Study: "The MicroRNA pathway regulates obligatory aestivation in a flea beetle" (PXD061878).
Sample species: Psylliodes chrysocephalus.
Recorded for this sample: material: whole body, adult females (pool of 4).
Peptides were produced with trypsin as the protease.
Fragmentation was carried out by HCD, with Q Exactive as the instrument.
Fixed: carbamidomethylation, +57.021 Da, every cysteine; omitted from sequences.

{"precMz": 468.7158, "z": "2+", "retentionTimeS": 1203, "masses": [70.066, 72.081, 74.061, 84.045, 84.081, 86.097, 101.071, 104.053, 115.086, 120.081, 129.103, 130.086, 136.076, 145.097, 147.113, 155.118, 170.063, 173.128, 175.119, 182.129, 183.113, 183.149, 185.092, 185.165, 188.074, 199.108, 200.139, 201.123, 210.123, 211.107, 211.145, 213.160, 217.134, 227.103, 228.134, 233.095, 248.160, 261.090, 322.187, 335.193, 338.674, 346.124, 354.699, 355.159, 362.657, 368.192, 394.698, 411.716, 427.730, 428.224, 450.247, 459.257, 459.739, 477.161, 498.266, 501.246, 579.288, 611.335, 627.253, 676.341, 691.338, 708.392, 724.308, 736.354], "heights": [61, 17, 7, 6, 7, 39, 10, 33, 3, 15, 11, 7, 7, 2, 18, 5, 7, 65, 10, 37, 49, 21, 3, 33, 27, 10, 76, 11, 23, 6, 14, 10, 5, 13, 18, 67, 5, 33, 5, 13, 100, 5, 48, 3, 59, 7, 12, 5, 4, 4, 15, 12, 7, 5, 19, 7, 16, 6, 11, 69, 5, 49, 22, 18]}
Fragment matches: 175.119 (y1), 322.187 (y2), 450.247 (y3), 579.288 (y4), 676.341 (y5), 338.674 (y5++), 261.090 (b2), 233.095 (a2), 355.159 (internal PEQ), 70.066 (Imm-P), 84.045 (Imm-E-H2O), 101.071 (Imm-Q), 104.053 (Imm-M), 120.081 (Imm-F)
Candidate sequences:
* MEPEQFR | 0.98
Modified residues: none
Precursor error: -0.1 ppm
Explained intensity: 34%
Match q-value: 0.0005
From protein: RRM domain-containing protein (PSYICH_LOCUS10035, A0A9P0D0J8)
Location: 16-22
Precursor neutral mass: 935.417 Da
Residues the ladder does not order: M1-E2